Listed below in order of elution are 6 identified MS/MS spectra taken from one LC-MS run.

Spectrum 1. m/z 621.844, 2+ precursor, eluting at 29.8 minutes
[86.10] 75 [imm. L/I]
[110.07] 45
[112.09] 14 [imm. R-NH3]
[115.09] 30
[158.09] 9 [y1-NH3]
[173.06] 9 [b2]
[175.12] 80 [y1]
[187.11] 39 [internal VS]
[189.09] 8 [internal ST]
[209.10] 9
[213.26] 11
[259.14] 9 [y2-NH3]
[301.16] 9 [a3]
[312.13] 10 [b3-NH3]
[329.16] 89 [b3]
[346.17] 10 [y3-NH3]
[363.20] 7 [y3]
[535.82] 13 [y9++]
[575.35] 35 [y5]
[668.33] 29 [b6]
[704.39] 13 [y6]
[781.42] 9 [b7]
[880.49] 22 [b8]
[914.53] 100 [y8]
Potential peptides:
1. GDRPLEIVSTR: 99%
Mods: none; Elemental formula: C52H91N17O18; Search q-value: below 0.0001

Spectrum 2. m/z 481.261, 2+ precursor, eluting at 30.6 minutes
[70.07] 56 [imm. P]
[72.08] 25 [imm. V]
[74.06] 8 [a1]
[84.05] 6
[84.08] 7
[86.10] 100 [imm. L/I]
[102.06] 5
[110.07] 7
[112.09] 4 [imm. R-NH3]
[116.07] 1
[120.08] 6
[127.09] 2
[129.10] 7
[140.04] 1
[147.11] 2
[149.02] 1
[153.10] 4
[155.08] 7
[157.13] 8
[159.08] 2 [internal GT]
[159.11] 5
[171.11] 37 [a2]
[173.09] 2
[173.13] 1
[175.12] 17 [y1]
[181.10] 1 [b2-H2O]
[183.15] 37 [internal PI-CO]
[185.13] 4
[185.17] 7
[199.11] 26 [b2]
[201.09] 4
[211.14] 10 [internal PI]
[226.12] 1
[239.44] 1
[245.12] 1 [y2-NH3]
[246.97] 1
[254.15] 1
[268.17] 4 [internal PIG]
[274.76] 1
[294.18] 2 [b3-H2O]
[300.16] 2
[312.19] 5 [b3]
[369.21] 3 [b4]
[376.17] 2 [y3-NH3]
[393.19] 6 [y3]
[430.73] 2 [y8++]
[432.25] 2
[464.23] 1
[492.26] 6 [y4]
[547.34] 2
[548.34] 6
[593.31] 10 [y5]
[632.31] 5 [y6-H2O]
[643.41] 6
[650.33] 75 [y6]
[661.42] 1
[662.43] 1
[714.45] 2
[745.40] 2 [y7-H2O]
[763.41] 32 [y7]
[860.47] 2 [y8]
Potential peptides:
1. TPIGTVMSR: 99%
Mods: none; Elemental formula: C40H72N12O13S; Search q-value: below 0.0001

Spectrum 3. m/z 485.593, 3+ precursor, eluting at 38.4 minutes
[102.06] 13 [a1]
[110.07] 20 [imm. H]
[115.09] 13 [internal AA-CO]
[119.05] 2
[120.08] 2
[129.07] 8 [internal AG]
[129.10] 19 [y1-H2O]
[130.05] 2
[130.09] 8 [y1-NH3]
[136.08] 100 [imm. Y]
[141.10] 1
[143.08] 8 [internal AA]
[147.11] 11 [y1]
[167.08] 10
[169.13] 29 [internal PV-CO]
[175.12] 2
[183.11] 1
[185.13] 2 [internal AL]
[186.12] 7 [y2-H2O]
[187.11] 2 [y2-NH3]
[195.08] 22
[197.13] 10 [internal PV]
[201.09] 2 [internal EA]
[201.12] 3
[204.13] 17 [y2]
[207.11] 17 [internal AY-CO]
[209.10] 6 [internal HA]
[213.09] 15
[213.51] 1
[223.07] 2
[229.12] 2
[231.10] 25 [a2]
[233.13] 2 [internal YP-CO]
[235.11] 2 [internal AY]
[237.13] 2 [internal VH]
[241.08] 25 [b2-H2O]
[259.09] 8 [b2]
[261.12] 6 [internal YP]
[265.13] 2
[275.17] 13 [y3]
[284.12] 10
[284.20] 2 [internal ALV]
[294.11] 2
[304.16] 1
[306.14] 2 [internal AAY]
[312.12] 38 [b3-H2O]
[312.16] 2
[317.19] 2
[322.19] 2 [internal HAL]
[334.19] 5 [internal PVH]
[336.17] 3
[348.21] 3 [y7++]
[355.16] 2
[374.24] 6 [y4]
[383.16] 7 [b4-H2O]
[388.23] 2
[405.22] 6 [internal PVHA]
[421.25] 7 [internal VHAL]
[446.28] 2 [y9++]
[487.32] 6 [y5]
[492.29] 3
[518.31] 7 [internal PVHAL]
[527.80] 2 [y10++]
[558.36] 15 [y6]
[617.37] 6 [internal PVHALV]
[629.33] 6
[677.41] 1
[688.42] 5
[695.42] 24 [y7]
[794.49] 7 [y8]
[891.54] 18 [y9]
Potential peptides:
1. EEAAYPVHALVAGK: 99%
Mods: none; Elemental formula: C66H103N17O20; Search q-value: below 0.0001

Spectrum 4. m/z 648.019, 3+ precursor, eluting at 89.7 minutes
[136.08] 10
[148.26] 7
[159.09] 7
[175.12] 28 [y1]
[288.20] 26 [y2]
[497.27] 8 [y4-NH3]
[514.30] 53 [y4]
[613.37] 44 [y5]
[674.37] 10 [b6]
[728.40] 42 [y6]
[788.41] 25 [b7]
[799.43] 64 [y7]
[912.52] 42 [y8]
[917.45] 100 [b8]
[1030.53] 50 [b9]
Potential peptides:
1. FRIDAANELIADVPEIR: 99%
Mods: none; Elemental formula: C86H140N24O27; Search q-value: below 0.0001

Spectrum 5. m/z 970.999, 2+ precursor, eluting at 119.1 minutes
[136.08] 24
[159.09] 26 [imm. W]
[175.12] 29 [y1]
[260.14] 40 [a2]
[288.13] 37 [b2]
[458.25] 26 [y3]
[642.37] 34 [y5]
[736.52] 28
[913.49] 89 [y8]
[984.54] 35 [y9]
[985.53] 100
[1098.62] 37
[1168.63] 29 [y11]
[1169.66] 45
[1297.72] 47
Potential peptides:
1. TWDELQALAGVDLAPWR: 90%
Mods: none; Elemental formula: C89H133N23O26; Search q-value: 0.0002

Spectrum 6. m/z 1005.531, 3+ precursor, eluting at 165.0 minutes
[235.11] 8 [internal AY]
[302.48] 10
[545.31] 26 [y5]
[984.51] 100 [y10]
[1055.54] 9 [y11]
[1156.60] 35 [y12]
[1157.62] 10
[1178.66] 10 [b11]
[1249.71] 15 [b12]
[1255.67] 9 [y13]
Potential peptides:
1. VPGDILIILDEAYAEFVTAPGAVDGLAER: 90%
Mods: none; Elemental formula: C137H216N32O44; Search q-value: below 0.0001

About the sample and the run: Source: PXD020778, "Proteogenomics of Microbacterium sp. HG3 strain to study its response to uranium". The sample material stems from Microbacterium sp. Proteins were subjected to digestion with trypsin. Instrument | Q Exactive HF.